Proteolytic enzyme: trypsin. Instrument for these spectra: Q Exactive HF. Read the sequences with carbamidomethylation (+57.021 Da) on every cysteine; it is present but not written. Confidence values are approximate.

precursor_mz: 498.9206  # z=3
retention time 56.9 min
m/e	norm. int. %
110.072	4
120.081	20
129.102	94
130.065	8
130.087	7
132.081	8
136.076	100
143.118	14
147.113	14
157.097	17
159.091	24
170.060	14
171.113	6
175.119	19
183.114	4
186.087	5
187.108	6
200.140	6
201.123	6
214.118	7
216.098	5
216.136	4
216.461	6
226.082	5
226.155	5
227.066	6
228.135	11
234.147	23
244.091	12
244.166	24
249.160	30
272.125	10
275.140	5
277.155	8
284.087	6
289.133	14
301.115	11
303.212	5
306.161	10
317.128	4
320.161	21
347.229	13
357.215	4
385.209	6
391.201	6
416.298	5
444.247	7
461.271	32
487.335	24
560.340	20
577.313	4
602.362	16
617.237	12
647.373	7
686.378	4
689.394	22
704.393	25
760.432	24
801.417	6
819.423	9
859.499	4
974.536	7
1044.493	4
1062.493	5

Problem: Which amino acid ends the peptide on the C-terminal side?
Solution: K, that is, lysine.

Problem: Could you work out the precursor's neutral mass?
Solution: 1493.740 Da, found by subtracting 1.00728 from the m/z and multiplying the difference by 3.

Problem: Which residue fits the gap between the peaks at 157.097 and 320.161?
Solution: For a gap of 163.064, the match is tyrosine (Y), with residue mass 163.063.

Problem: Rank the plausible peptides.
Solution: GVYLNEDGSVNLSK, very strong

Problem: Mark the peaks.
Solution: {"a2": 129.102, "y1-17": 130.087, "immonium Y": 136.076, "y1": 147.113, "b2": 157.097, "int. LS-18": 183.114, "int. SV": 187.108, "int. LN-28": 200.140, "int. LS": 201.123, "int. VN": 214.118, "int. NE-28": 216.098, "y2-18": 216.136, "int. NE-18": 226.082, "int. LN": 228.135, "y2": 234.147, "int. NE": 244.091, "int. YL-28": 249.160, "int. YL": 277.155, "b3": 320.161, "y3": 347.229, "int. YLN": 391.201, "y4-17": 444.247, "y4": 461.271, "y5": 560.340, "y6": 647.373, "y7-18": 686.378, "y7": 704.393, "y8-18": 801.417, "y8": 819.423, "y10-18": 1044.493}

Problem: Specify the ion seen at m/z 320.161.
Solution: The annotation at m/z 320.161 is b3, which stands for the first 3 residues (GVY), charge 1+.